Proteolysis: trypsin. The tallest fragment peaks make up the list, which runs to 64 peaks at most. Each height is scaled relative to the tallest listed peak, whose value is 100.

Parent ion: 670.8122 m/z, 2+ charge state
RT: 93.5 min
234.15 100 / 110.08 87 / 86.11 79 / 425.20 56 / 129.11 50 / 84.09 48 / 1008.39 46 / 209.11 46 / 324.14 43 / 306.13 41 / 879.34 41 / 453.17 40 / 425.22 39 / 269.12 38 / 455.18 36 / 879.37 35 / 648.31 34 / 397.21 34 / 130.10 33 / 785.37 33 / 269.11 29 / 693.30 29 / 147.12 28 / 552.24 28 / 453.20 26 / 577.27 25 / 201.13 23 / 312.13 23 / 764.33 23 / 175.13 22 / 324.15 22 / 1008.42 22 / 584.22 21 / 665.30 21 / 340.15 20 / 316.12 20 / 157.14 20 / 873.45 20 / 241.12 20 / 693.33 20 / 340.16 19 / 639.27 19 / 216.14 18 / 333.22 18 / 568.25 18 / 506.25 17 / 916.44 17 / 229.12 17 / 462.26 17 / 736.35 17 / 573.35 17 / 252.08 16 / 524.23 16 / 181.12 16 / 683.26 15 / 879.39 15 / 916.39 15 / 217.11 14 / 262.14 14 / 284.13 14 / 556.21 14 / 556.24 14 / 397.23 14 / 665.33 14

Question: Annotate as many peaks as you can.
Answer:
217.11  y2-NH3
333.22  y3
425.20  b4
462.26  y4
506.25  y9-H2O 2+
556.24  b5
648.31  y6
665.30  a6
693.30  b6
736.35  a7
764.33  b7
785.37  y7
879.37  b8
1008.42  b9

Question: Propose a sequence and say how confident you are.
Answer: (pyro)-QEALMHADEVSK [strong, 95%]

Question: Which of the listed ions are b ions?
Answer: b4, b5, b6, b7, b8 and b9.

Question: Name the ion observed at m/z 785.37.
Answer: It is y7 at m/z 785.37: the last 7 residues (HADEVSK), charge 1+.

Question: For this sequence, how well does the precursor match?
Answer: From the calculated m/z, 670.8112, an error of +1.5 ppm follows.

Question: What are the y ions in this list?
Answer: y3, y4, y6 and y7.